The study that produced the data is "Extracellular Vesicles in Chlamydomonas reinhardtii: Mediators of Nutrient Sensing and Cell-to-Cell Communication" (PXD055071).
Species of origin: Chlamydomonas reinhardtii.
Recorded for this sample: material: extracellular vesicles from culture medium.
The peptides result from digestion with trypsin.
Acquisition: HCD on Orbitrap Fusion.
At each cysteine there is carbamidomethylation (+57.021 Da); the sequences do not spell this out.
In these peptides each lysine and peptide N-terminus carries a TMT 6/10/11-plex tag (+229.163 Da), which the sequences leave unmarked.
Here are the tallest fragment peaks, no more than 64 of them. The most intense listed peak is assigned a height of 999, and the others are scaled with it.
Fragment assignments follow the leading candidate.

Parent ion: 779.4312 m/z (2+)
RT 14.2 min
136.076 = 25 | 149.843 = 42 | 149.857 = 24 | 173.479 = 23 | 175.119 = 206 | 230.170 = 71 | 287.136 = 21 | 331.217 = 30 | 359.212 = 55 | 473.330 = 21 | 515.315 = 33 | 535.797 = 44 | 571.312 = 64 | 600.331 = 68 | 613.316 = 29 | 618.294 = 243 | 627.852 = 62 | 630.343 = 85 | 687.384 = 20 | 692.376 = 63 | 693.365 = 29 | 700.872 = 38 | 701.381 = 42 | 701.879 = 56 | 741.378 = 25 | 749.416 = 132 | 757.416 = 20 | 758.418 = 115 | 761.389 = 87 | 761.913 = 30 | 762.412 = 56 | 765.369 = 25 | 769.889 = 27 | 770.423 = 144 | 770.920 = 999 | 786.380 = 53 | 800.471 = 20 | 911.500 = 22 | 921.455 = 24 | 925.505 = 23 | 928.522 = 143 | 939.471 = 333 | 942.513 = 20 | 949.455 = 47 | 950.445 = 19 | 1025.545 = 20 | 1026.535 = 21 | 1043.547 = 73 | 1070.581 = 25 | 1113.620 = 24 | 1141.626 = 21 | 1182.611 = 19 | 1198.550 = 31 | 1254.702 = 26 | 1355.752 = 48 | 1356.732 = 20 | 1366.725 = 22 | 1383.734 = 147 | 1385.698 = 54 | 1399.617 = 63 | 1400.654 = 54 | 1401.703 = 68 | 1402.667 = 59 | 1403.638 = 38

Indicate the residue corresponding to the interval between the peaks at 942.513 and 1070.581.
The spacing of 128.068 matches glutamine (Q), whose residue mass is 128.059.

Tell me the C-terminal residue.
That is arginine (R).

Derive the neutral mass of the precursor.
M = (m/z − 1.00728) × 2 = 1556.848 Da.

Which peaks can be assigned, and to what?
  175.119 y1 +R
  687.384 y6
  800.471 y7 +L
  928.522 y8 +Q
  1043.547 y9 +D
  600.331 y10++ +R
  359.212 b1 +E
  515.315 b2 +R
  630.343 b3 +D
  942.513 b6 +QLA
  1070.581 b7 +Q
  535.797 b7++
  1141.626 b8 +A
  571.312 b8++
  1254.702 b9 +L
  627.852 b9++
  1383.734 b10 +E
  692.376 b10++
  287.136 y2-NH3
  911.500 y8-NH3
  1025.545 y9-H2O
  1026.535 y9-NH3
  1182.611 y10-NH3
  613.316 b3-NH3
  741.378 b4-NH3
  925.505 b6-NH3
  1366.725 b10-NH3
  331.217 a1
  1113.620 a8
  1355.752 a10
  770.423 parent-H2O++
  770.920 parent-NH3++
  230.170 tag ion

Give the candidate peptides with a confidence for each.
ERDQLAQALER
Estimated confidence: secure
Close rivals: none found